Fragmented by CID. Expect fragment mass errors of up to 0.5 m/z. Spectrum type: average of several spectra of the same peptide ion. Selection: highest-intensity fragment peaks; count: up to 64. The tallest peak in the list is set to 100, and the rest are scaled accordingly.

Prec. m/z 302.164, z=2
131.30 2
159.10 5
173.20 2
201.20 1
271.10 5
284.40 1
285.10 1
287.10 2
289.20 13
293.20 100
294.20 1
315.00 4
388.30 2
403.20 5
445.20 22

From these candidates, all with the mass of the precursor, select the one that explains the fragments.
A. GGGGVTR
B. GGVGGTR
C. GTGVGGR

GTGVGGR, candidate C.

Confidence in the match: 95%
Marked peaks: {"p-18^2": 293.20, "y5": 445.20, "y3": 289.20, "b2": 159.10, "y3-18": 271.10, "b4": 315.00}